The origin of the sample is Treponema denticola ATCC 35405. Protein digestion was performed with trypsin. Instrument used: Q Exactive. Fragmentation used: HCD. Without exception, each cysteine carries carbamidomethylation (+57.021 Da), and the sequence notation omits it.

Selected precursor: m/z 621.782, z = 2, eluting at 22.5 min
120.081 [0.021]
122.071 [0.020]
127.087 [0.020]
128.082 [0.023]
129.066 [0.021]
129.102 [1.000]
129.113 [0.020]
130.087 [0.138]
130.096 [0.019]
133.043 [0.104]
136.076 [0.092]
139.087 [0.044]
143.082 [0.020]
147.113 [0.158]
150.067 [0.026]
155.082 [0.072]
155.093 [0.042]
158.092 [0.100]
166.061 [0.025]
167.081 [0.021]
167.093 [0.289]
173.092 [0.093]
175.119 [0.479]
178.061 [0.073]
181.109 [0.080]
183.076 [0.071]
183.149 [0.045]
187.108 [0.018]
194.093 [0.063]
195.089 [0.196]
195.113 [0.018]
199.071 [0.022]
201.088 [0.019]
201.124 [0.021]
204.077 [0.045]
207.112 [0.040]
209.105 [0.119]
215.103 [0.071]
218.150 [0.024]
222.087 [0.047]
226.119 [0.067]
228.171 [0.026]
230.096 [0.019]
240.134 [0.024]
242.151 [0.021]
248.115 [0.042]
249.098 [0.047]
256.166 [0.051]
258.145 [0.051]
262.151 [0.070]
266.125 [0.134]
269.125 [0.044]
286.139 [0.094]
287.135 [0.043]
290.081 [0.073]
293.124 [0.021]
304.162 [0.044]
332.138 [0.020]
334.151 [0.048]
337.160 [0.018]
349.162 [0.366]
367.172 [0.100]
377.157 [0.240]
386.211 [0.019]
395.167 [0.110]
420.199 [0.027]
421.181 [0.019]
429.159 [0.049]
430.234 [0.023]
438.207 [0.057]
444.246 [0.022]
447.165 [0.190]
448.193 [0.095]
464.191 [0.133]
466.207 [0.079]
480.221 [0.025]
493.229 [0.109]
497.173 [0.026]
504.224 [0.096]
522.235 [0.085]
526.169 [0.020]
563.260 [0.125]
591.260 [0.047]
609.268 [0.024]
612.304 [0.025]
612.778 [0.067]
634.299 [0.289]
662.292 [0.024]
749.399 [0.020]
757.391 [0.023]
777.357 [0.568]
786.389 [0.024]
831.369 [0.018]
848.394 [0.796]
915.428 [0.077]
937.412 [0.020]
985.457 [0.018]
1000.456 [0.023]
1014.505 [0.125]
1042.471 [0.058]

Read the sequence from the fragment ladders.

Precursor record: m/z 621.782 | charge 2+ | neutral mass 1241.549 Da.

y series, read from the C-terminus, beginning at water plus a proton (19.018):
y1 175.119: +156.101 = R
y2 304.162: +129.043 = E
y3 464.191: +160.029 = C(+57.02)
y4 563.260: +99.069 = V
y5 634.299: +71.039 = A
y6 777.357: +143.058 = E(+14.02)
y7 848.394: +71.037 = A
y8 985.457: +137.063 = H
y9 1042.471: +57.014 = G
Step from the final y ion to the whole peptide (MH+): 200.09 = possibly A + E (order not shown)

The b series goes from the N-terminus, and its starting value is a proton (1.007):
b2 201.088: +200.081 = possibly A + E (order not shown)
b4 395.167: +194.079 = possibly G + H (order not shown)
b5 466.207: +71.040 = A
b6 609.268: +143.061 = E(+14.02)

So far the sequence reads {200.081}GHAE[+14.0157]AVCER, with masses in place of the unread parts.

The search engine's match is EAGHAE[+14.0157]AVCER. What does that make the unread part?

Gap 200.081 -> EA (200.080)
Calculated mass 1241.546 Da; observed 1241.549 Da.

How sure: probable, 90%
Fragment assignments: 175.119 is y1 | 304.162 is y2 | 464.191 is y3 | 563.260 is y4 | 634.299 is y5 | 777.357 is y6 | 848.394 is y7 | 985.457 is y8 | 493.229 is y8^2 | 1042.471 is y9 | 201.088 is b2 | 395.167 is b4 | 466.207 is b5 | 609.268 is b6 | 158.092 is y1-NH3 | 287.135 is y2-NH3 | 447.165 is y3-NH3 | 831.369 is y7-NH3 | 183.076 is b2-H2O | 377.157 is b4-H2O | 448.193 is b5-H2O | 591.260 is b6-H2O | 662.292 is b7-H2O | 173.092 is a2 | 367.172 is a4 | 438.207 is a5 | 612.778 is precursor-H2O^2 | 129.066 is int AG | 167.093 is int GH-CO | 181.109 is int HA-CO | 187.108 is int AE[+14.0157]-CO | 195.089 is int GH | 209.105 is int HA | 215.103 is int AE[+14.0157] | 266.125 is int AGH | 286.139 is int AE[+14.0157]A | 290.081 is int CE | 337.160 is int AGHA | 129.113 is imm. R | 133.043 is imm. C(cam)